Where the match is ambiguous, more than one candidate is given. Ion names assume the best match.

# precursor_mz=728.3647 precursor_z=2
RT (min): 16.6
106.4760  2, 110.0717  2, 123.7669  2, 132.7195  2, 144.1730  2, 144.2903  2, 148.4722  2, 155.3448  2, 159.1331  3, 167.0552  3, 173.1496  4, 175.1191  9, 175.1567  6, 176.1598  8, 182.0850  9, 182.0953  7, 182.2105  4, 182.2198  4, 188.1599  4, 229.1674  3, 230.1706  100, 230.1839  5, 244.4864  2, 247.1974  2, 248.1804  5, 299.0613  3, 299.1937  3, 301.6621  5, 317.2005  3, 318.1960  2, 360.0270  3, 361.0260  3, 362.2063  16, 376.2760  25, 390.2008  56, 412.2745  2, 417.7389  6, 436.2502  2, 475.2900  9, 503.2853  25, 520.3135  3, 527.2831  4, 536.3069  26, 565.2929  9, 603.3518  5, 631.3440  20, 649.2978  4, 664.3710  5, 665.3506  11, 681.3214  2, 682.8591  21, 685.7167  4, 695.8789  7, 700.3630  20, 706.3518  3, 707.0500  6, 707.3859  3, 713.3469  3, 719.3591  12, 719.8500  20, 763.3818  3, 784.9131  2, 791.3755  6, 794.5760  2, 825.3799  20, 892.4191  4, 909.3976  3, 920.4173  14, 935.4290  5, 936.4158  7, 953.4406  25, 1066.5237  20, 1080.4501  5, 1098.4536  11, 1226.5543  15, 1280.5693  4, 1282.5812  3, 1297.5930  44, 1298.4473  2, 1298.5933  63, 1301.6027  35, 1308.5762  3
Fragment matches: 376.2760 = y1+ +K(tmt) | 536.3069 = y2+ +C(cam) | 665.3506 = y3+ +E | 825.3799 = y4+ +C(cam) | 953.4406 = y5+ +Q | 1066.5237 = y6+ +I | 390.2008 = b1+ +(tmt)-C(cam) | 503.2853 = b2+ +I | 631.3440 = b3+ +Q | 791.3755 = b4+ +C(cam) | 920.4173 = b5+ +E | 1080.4501 = b6+ +C(cam) | 935.4290 = y5-H2O+ | 936.4158 = y5-NH3+ | 362.2063 = a1+ | 475.2900 = a2+ | 603.3518 = a3+ | 763.3818 = a4+ | 892.4191 = a5+ | 719.3591 = precursor-H2O++ | 719.8500 = precursor-NH3++ | 230.1706 = tag ion
Rank 1: (tmt)-C(cam)IQC(cam)EC(cam)K(tmt)
Probability correct: 0.99
Modifications: a TMT 6/10/11-plex tag on the N-terminus, carbamidomethylation on C1, carbamidomethylation on C4, carbamidomethylation on C6 and a TMT 6/10/11-plex tag on K7 | Elemental formula: C53[13C]8H104N14[15N]2O18S3 | Theoretical neutral mass: 1454.7086 Da | Intensity explained: 52% | Cleavages seen: 6 of 6

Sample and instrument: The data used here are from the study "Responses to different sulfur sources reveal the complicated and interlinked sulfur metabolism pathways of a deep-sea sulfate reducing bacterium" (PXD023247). The specimen is from Oceanidesulfovibrio marinus. The protein sample was treated with trypsin for digestion. Instrument: Q Exactive Plus; fragmentation: HCD.